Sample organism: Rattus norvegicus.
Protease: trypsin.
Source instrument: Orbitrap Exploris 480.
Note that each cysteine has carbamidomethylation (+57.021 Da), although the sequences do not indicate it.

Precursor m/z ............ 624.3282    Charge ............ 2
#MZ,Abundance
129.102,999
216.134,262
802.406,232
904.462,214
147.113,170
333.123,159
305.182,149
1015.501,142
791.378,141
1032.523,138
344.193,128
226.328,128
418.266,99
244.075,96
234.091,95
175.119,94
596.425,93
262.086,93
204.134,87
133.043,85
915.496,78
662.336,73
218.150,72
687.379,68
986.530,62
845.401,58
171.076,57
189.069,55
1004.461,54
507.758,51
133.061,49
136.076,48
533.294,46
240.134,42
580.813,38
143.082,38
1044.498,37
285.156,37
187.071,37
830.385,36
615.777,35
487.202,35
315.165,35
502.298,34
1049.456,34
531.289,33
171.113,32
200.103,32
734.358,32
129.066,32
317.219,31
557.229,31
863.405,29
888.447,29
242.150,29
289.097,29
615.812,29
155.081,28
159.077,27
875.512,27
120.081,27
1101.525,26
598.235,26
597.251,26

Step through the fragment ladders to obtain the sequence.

The precursor m/z of 624.3282 at charge 2+ translates to a neutral mass of 1246.642 Da.

Starting from water plus a proton (19.018), the y series reads from the C-terminus:
y1 147.113: +128.095 = K
y2 218.150: +71.037 = A
y3 305.182: +87.032 = S
y4 418.266: +113.084 = L/I
y5 533.294: +115.028 = D
y6 662.336: +129.042 = E
y7 791.378: +129.042 = E
y8 904.462: +113.084 = L/I
y9 1032.523: +128.061 = Q
What remains between the final y ion and the whole peptide (MH+)? 215.13 = a gap that may be K + S (this step gives no order)

b series, N-terminal end first, starting from the mass of a proton (1.007):
b2 216.134: +215.127 = a gap that may be K + S (this step gives no order)
b3 344.193: +128.059 = Q
b? 830.385: +486.192 = residues left unassigned

These singly charged ions give only part of the sequence: <gap 215.127>QLEEDLSAK. Each L may be isoleucine.

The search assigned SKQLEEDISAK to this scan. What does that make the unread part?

Gap 215.127 -> SK (215.127)
Total: 1246.640 Da calculated, 1246.642 Da from the precursor.

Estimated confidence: 0.99
Peak identities:
129.102 → y1-H2O
216.134 → b2
904.462 → y8
147.113 → y1
305.182 → y3
1015.501 → y9-NH3
791.378 → y7
1032.523 → y9
344.193 → b3
418.266 → y4
662.336 → y6
218.150 → y2
507.758 → y9-H2O²⁺
533.294 → y5
580.813 → y10²⁺
830.385 → b7
487.202 → internal LEED
615.812 → prec-NH3²⁺